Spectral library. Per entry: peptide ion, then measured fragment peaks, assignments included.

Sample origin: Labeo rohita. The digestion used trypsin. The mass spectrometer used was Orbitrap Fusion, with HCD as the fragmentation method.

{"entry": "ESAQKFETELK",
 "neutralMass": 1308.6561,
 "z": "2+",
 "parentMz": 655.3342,
 "mz": [101.070, 129.101, 130.085, 132.076, 147.111, 157.132, 171.075, 173.467, 185.127, 189.085, 199.069, 200.102, 200.138, 217.080, 224.102, 226.081, 228.132, 240.132, 243.107, 260.195, 270.106, 287.132, 300.153, 305.144, 345.187, 387.197, 398.163, 453.206, 465.734, 490.285, 502.770, 503.271, 531.251, 541.762, 547.294, 590.812, 619.328, 630.318, 631.265, 635.301, 637.319, 637.814, 646.327, 704.354, 705.356, 748.381, 761.362, 766.395, 789.866, 794.329, 832.411, 833.401, 846.408, 891.436, 894.489, 907.412, 930.458, 978.458, 1022.444, 1032.465, 1050.472, 1065.498, 1082.516, 1093.487],
 "intensity": [12, 64, 30, 28, 60, 24, 16, 38, 24, 11, 23, 16, 66, 11, 11, 27, 19, 17, 37, 64, 18, 23, 57, 12, 12, 14, 10, 11, 14, 23, 12, 15, 22, 53, 22, 33, 21, 14, 31, 11, 12, 24, 100, 22, 27, 14, 14, 67, 30, 61, 37, 13, 20, 16, 55, 19, 16, 33, 66, 15, 17, 39, 79, 42],
 "label": ["imm Q", "y1-H2O", "y1-NH3", "", "y1", "", "", "", "", "a2", "b2-H2O", "", "", "b2", "", "", "", "", "", "y2", "b3-H2O", "SAQ internal", "", "", "", "", "b4-H2O", "", "", "y4", "y8-H2O++", "y8-NH3++", "", "", "y9++", "y10++", "y5", "", "", "", "", "", "parent-H2O++", "", "", "y6-H2O", "", "y6", "", "", "", "", "", "", "y7", "", "", "", "", "b9-H2O", "b9", "", "", ""]}
Confidence: 99%

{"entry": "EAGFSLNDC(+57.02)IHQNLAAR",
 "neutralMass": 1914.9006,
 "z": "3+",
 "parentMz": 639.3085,
 "mz": [102.054, 110.070, 120.079, 129.101, 136.074, 147.111, 155.080, 159.090, 173.090, 173.127, 173.481, 175.117, 177.101, 183.075, 185.163, 193.094, 201.085, 201.122, 212.100, 213.158, 215.137, 228.132, 288.200, 292.127, 305.179, 317.188, 359.167, 456.184, 474.198, 501.763, 532.750, 541.774, 542.277, 544.315, 599.289, 599.789, 645.323, 648.305, 656.310, 672.373, 705.370, 712.852, 713.351, 717.864, 747.852, 748.356, 748.867, 756.365, 793.369, 808.389, 809.428, 858.411, 870.393, 920.456, 922.488, 923.508, 965.414, 1002.526, 1063.510, 1064.520, 1065.516, 1080.434, 1150.572, 1311.615],
 "intensity": [11, 13, 100, 21, 31, 10, 19, 7, 27, 46, 44, 34, 21, 33, 21, 8, 9, 23, 8, 8, 14, 11, 9, 15, 9, 10, 16, 10, 10, 19, 8, 8, 14, 18, 11, 14, 9, 10, 35, 34, 7, 18, 24, 9, 10, 11, 10, 47, 9, 22, 56, 16, 8, 12, 9, 10, 13, 10, 11, 23, 30, 23, 14, 11],
 "label": ["a1", "imm H", "imm F", "", "", "", "", "", "a2", "SL-CO internal", "", "y1", "", "b2-H2O", "", "", "b2", "SL internal", "", "", "", "LN internal", "", "GFS internal", "", "y3", "", "", "b5-H2O", "", "", "y9++", "", "y5", "y10++", "y10++ isotope", "", "", "y11++", "y6", "", "y12++", "y12++ isotope", "", "y13-NH3++", "y13-NH3++ isotope", "", "y13++", "", "", "y7", "y15++", "", "", "", "", "", "", "", "", "y9-NH3", "", "", "y11"]}
Confidence: 99%

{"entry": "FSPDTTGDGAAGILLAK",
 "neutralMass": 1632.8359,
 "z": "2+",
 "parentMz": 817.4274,
 "mz": [110.070, 120.080, 129.101, 136.074, 147.112, 159.091, 173.462, 173.481, 175.117, 185.091, 185.163, 187.070, 200.138, 207.111, 213.085, 215.139, 216.096, 218.148, 235.107, 242.145, 254.112, 272.121, 286.138, 296.124, 314.134, 331.232, 355.067, 357.066, 357.211, 397.168, 415.178, 444.315, 587.231, 588.222, 676.384, 682.318, 685.456, 691.364, 691.868, 700.365, 700.870, 769.332, 787.360, 813.511, 916.415, 928.529, 956.426, 985.555, 987.571, 1047.449, 1049.456, 1069.509, 1086.604, 1097.487, 1134.474, 1187.648, 1235.525, 1236.525, 1302.667, 1303.685, 1305.677, 1349.606, 1399.680, 1400.738],
 "intensity": [16, 58, 44, 30, 39, 13, 72, 75, 21, 23, 12, 25, 16, 23, 61, 14, 13, 36, 11, 11, 12, 16, 41, 21, 44, 23, 25, 16, 13, 13, 16, 25, 22, 12, 14, 13, 26, 20, 31, 82, 100, 11, 16, 24, 16, 26, 13, 67, 11, 22, 12, 12, 41, 12, 40, 28, 45, 57, 16, 18, 11, 23, 12, 13],
 "label": ["", "imm F", "y1-H2O", "", "y1", "", "", "", "", "", "", "", "y2-H2O", "a2", "", "", "", "y2", "b2", "", "", "", "", "PDT-H2O internal", "PDT internal", "y3", "", "", "", "", "PDTT internal", "y4", "", "", "", "", "y7", "y15-H2O++", "y15-NH3++", "y15++", "y15++ isotope", "", "", "y9", "", "y10", "", "y11", "", "", "", "", "y12", "", "", "y13", "", "", "y14", "", "", "", "", ""]}
Confidence: 99%